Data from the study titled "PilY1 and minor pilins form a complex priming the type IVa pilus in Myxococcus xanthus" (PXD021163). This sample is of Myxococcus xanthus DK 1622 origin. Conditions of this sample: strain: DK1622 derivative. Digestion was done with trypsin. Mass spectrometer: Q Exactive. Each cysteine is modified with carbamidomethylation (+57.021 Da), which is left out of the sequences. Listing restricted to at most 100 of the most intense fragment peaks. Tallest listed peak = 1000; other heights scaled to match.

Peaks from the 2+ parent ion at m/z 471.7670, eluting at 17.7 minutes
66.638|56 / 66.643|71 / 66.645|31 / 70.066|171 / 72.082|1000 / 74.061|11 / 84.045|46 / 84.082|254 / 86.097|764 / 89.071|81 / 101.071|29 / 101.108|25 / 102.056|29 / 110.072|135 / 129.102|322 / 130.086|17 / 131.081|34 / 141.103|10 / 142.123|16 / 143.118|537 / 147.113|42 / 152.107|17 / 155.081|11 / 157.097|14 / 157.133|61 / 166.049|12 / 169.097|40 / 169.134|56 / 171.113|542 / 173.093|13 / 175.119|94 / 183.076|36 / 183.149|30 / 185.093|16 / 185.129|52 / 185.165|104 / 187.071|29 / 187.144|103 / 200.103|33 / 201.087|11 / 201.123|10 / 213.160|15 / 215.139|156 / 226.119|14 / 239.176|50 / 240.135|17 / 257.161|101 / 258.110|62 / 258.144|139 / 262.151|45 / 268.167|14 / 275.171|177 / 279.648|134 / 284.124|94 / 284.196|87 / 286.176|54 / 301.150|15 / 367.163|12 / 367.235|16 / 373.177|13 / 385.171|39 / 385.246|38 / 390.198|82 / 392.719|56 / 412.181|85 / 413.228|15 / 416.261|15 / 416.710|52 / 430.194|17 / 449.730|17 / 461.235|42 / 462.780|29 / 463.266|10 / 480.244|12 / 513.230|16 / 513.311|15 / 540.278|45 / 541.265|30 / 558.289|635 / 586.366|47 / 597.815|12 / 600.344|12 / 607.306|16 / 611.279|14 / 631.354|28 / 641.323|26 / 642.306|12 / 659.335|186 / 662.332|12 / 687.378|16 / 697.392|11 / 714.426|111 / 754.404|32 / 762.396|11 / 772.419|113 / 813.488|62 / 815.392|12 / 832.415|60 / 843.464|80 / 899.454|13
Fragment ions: immonium P (70.066), immonium V (72.082), immonium T (74.061), immonium Q-NH3 (84.045), immonium K-NH3 (84.082), immonium L/I (86.097), immonium Q (101.071), immonium K (101.108), y1-H2O (129.102), y1-NH3 (130.086), internal-PA-CO (141.103), a2 (143.118), y1 (147.113), internal-AL-CO (157.133), internal-PA (169.097), b2 (171.113), internal-AL (185.129), internal-AD (187.071), internal-LT-CO (187.144), internal-LT (215.139), y2-H2O (257.161), y2-NH3 (258.144), internal-ALT-H2O (268.167), y2 (275.171), y5^2+ (279.648), internal-PAD (284.124), b3 (284.196), internal-ALT (286.176), b4-H2O (367.235), internal-TPAD (385.171), b4 (385.246), y3 (390.198), internal-PADQ (412.181), y8-H2O^2+ (413.228), y4 (461.235), y5-H2O (540.278), y5-NH3 (541.265), y5 (558.289), y6-H2O (641.323), y6-NH3 (642.306), y6 (659.335), y7-H2O (754.404), y7 (772.419), y8 (843.464)
Potential peptides:
1) VALTPADQK - very strong, 99%
Formula: C41H71N11O14
Monoisotopic mass: 941.5182 Da
Precursor error: +1.3 ppm
Cleavages seen: 8 of 8
Species: Myxococcus xanthus
Order taken from the database: none